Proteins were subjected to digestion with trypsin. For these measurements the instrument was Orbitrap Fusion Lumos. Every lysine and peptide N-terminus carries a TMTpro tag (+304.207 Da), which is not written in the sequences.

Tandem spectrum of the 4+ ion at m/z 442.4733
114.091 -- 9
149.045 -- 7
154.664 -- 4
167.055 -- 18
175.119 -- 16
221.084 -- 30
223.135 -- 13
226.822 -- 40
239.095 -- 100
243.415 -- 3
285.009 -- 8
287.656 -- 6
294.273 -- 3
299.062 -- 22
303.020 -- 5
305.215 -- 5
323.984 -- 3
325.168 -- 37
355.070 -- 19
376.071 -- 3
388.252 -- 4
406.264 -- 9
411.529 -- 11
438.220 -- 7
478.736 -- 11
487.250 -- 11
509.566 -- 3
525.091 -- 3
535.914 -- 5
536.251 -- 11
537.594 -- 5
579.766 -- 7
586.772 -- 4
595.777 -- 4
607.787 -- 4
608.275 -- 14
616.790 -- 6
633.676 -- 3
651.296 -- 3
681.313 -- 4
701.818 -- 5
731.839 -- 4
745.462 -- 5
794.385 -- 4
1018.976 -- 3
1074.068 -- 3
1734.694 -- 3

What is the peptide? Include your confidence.
1. TEGSDNREENRR: 99%

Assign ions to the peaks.
175.119 = y_1+ | 223.135 = y_3++ | 287.656 = y_4++ | 487.250 = y_7++ | 325.168 = y_7+++ | 616.790 = y_10++ | 411.529 = y_10+++ | 681.313 = y_11++ | 406.264 = b_1+ | 794.385 = b_5+ | 478.736 = y_7-NH3++ | 536.251 = y_8-NH3++ | 579.766 = y_9-NH3++ | 607.787 = y_10-H2O++ | 608.275 = y_10-NH3++ | 438.220 = precursor-NH3++++ | 305.215 = intact tag

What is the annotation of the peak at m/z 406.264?
You are looking at b_1+ at m/z 406.264, which corresponds to the first residue (T), charge 1+.